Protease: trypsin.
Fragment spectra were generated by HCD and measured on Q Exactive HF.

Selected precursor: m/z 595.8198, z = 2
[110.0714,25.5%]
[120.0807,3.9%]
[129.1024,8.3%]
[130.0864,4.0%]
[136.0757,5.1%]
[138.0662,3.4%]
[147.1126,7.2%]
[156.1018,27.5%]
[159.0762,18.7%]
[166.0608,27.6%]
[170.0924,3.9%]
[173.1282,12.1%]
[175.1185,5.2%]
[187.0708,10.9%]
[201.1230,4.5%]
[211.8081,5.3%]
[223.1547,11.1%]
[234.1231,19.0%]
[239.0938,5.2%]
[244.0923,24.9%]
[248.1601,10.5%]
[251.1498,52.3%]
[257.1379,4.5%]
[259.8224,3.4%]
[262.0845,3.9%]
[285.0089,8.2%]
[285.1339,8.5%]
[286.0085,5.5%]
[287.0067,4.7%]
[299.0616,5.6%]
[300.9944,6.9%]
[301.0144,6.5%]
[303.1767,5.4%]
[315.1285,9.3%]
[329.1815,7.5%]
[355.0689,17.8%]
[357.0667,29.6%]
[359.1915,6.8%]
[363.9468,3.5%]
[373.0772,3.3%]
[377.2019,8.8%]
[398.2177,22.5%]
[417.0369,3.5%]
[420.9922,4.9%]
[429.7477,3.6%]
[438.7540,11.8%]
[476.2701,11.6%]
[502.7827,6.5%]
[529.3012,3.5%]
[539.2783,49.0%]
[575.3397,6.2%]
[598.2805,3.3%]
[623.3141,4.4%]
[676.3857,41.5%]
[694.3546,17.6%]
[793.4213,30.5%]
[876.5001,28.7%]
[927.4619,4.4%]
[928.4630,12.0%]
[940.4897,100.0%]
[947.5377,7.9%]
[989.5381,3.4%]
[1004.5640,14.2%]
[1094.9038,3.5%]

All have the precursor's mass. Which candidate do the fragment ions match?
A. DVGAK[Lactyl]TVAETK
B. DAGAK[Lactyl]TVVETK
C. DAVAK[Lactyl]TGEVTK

Candidate B, DAGAK[Lactyl]TVVETK.

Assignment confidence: 90%
Peak annotations: 147.1126 = y1; 248.1601 = y2; 377.2019 = y3; 476.2701 = y4; 575.3397 = y5; 676.3857 = y6; 876.5001 = y7; 438.7540 = y7++; 947.5377 = y8; 1004.5640 = y9; 502.7827 = y9++; 187.0708 = b2; 244.0923 = b3; 315.1285 = b4; 129.1024 = y1-H2O; 130.0864 = y1-NH3; 359.1915 = y3-H2O; 429.7477 = y7-H2O++; 529.3012 = y10-H2O++; 598.2805 = b6-H2O; 159.0762 = a2; 329.1815 = GAK[Lactyl] internal